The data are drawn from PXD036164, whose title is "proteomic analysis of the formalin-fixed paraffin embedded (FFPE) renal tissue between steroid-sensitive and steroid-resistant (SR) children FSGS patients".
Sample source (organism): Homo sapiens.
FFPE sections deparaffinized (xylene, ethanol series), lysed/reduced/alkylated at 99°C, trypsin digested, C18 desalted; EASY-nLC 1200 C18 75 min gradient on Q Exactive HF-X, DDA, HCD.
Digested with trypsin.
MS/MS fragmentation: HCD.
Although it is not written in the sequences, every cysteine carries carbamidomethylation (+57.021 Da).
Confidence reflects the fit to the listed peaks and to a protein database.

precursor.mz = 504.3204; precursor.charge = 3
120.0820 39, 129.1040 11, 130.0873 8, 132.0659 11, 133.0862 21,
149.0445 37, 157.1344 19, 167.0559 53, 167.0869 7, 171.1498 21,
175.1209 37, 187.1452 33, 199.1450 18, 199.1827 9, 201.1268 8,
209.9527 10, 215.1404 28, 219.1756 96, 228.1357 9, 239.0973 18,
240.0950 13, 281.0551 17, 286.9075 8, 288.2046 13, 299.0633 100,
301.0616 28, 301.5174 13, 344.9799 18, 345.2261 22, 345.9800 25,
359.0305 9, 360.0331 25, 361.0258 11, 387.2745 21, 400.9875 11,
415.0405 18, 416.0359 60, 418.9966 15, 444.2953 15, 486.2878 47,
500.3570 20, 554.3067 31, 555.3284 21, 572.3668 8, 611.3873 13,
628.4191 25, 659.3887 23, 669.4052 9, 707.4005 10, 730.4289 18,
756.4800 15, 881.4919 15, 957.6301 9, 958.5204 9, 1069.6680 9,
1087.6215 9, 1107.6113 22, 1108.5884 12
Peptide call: TLVQLSLQQLVLR - very high, 99%
Elemental formula: C68H123N19O19 | Calculated mass: 1509.9243 Da | Mass error: +10.0 ppm | Bond coverage: 8 of 12 | From protein: Endoplasmic reticulum metallopeptidase 1 (ERMP1, Q7Z2K6) | Residues: 86-98
Marked peaks: 175.12 = y(1); 288.20 = y(2); 387.27 = y(3); 500.36 = y(4); 628.42 = y(5); 756.48 = y(6); 1069.67 = y(9); 215.14 = b(2); 611.39 = y(5)-NH3; 187.15 = a(2)